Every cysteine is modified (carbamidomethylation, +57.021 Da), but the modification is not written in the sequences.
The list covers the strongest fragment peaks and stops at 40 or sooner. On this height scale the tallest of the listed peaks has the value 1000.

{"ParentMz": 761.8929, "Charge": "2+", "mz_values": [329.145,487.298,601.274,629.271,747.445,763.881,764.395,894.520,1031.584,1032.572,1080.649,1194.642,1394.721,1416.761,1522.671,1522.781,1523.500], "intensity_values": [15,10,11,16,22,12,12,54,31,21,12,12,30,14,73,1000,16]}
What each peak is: 487.298: y4; 747.445: y6 +FI; 894.520: y7 +F; 1031.584: y8 +H; 1194.642: y9 +Y; 1394.721: y11 +EA; 329.145: b4; 629.271: b6 +YH; 601.274: a6; 1522.781: parent
Match: GAEAYHFFILAQR
Conf.: probable, 90%
Modifications: none
Share of listed intensity explained: 88%
Backbone bonds with an ion: 6 of 12
Source protein: WD repeat-containing protein 35 (Wdr35, Q8BND3)
Location: 1026-1038
Measured neutral mass: 1521.771 Da

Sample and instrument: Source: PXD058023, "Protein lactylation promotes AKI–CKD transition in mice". Origin (species): Mus musculus. Sample details: material: kidney. The digest was prepared with trypsin. Data were collected on timsTOF Pro. These are deconvoluted peaks, so an ion of higher charge, the precursor included, can appear at its 1+ m/z.